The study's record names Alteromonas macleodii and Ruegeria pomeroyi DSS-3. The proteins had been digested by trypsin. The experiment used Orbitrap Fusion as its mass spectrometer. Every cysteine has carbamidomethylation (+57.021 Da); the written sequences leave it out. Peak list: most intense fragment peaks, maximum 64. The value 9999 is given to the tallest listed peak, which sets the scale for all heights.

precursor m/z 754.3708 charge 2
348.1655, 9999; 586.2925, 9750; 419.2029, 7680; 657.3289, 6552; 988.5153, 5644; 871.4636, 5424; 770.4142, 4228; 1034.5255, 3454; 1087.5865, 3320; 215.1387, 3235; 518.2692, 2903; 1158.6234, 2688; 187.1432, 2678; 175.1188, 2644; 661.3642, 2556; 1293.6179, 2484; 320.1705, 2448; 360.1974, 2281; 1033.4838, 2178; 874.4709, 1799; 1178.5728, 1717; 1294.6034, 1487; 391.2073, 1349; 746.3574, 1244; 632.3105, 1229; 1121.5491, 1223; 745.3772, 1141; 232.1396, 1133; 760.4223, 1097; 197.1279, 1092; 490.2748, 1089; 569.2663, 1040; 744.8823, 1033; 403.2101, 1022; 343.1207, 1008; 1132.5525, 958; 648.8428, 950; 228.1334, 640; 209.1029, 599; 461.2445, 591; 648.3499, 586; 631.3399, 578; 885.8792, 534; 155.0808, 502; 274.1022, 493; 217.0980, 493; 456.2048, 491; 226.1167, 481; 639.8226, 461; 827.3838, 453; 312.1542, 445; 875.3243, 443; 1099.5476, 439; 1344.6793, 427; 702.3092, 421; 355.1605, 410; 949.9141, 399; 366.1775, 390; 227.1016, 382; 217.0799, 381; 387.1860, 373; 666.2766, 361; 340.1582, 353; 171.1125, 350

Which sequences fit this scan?
LTDGSYTLAPEQGR - firm, 99%

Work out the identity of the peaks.
175.1188: y1, 232.1396: y2, 360.1974: y3, 586.2925: y5, 657.3289: y6, 770.4142: y7, 871.4636: y8, 1034.5255: y9, 1121.5491: y10, 1178.5728: y11, 1293.6179: y12, 215.1387: b2, 387.1860: b4, 569.2663: y5-17, 197.1279: b2-18, 312.1542: b3-18, 456.2048: b5-18, 187.1432: a2, 217.0799: internal-TD, 227.1016: internal-PE, 274.1022: internal-TDG, 355.1605: internal-PEQ

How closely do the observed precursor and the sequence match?
Calculated m/z 754.3730 implies an error of -2.9 ppm.